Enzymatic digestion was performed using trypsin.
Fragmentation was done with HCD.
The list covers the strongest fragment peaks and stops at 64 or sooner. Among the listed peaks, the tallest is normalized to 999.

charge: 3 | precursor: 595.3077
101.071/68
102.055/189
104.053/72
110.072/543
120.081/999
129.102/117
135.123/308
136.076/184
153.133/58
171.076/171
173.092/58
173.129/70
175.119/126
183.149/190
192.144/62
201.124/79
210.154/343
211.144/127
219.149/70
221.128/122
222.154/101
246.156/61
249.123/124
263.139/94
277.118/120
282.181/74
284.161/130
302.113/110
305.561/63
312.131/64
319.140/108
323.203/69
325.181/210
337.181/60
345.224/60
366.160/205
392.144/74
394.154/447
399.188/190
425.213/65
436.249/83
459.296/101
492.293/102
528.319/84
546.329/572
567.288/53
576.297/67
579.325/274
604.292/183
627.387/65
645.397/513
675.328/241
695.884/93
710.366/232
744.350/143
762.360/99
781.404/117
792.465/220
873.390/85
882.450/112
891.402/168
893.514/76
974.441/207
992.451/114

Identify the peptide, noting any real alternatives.
TSKQQSLETAMSFVAR
Estimated probability: 0.99
Lower-ranked matches: none

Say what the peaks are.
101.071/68 immonium Q
102.055/189 immonium E
104.053/72 immonium M
110.072/543 unknown
120.081/999 immonium F
129.102/117 unknown
135.123/308 unknown
136.076/184 unknown
153.133/58 unknown
171.076/171 b2-H2O
173.092/58 unknown
173.129/70 unknown
175.119/126 y1
183.149/190 unknown
192.144/62 unknown
201.124/79 unknown
210.154/343 unknown
211.144/127 unknown
219.149/70 unknown
221.128/122 unknown
222.154/101 unknown
246.156/61 y2
249.123/124 unknown
263.139/94 unknown
277.118/120 unknown
282.181/74 unknown
284.161/130 unknown
302.113/110 unknown
305.561/63 unknown
312.131/64 unknown
319.140/108 unknown
323.203/69 unknown
325.181/210 unknown
337.181/60 unknown
345.224/60 y3
366.160/205 unknown
392.144/74 unknown
394.154/447 unknown
399.188/190 unknown
425.213/65 unknown
436.249/83 unknown
459.296/101 unknown
492.293/102 y4
528.319/84 unknown
546.329/572 unknown
567.288/53 unknown
576.297/67 unknown
579.325/274 y5
604.292/183 unknown
627.387/65 unknown
645.397/513 unknown
675.328/241 unknown
695.884/93 unknown
710.366/232 y6
744.350/143 unknown
762.360/99 unknown
781.404/117 y7
792.465/220 unknown
873.390/85 unknown
882.450/112 y8
891.402/168 unknown
893.514/76 unknown
974.441/207 unknown
992.451/114 unknown

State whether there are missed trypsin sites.
The peptide has 1, after K3.